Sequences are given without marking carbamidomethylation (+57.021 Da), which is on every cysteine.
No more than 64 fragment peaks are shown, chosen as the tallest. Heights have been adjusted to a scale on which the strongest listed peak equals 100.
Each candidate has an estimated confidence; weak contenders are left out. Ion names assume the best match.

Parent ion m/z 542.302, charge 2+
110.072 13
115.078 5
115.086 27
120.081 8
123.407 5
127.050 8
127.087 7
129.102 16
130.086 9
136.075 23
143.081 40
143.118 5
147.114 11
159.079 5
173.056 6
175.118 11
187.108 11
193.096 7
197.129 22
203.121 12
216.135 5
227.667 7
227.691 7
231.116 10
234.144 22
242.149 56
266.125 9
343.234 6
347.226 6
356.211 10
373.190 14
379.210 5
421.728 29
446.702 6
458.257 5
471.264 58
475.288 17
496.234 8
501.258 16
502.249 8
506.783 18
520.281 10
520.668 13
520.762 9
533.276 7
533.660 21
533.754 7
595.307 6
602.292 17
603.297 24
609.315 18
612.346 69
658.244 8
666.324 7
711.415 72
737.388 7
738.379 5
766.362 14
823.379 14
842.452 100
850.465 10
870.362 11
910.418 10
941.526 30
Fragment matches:
  147.114 y1 +K
  234.144 y2 +S
  347.226 y3 +L
  475.288 y4 +Q
  612.346 y5 +H
  711.415 y6 +V
  356.211 y6^2
  842.452 y7 +M
  421.728 y7^2
  941.526 y8 +V
  471.264 y8^2
  506.783 y9^2 +A
  143.081 b2 +AA
  242.149 b3 +V
  373.190 b4 +M
  609.315 b6 +VH
  737.388 b7 +Q
  850.465 b8 +L
  129.102 y1-18
  130.086 y1-17
  216.135 y2-18
  458.257 y4-17
  115.086 a2
  203.121 int(VM-28)
  231.116 int(VM)
  266.125 int(HQ)
  379.210 int(HQL)
  496.234 int(MVHQ)
  110.072 imm. H
Candidate sequences:
1. AAVMVHQLSK | confident, 99%
Modifications: none
Molecular formula: C47H82N14O13S
Bond coverage: 9 of 9
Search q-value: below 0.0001
Residues the ladder does not order: none

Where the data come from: The sample originates from Homo sapiens. Sample conditions: material: colon biopsy tissue; clinical group: severe ulcerative colitis; treatment: none (no infliximab history). Digestion enzyme: trypsin. How were the spectra acquired? On Orbitrap Exploris 480, using HCD.